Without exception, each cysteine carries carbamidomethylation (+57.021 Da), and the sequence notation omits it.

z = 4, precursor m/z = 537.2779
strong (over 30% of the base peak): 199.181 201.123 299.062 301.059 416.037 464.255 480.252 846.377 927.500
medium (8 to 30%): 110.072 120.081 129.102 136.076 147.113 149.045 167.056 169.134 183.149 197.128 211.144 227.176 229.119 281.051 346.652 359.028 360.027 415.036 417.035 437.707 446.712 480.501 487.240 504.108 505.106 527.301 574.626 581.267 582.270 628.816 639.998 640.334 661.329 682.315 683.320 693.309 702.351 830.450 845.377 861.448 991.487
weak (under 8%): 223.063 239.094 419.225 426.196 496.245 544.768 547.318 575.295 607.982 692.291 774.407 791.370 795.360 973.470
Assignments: 147.113 [y1], 419.225 [y4], 547.318 [y5], 830.450 [y7], 927.500 [y8], 464.255 [y8++], 574.626 [y15+++], 639.998 [y17+++], 480.252 [y17++++], 229.119 [b2], 129.102 [y1-H2O], 991.487 [b18-H2O++], 201.123 [a2], 426.196 [internal-PVND], 110.072 [immonium H], 480.501 [y17++++ isotope], 640.334 [y17+++ isotope]
Plausible peptides:
1. DLPVNDEHVTVPPWKANSK - strong, 90%
Formula: C96H148N26O30; Error: -1.4 ppm; Protein match: Cyclin-A2 (CCNA2, P20248); Location: 77-95; Organism: Homo sapiens; Order taken from the database: D1-L2, P3-V4, N5-V11, P13-W14, A16-S18

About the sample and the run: Source species: Homo sapiens. Digest: trypsin. Acquired with HCD fragmentation.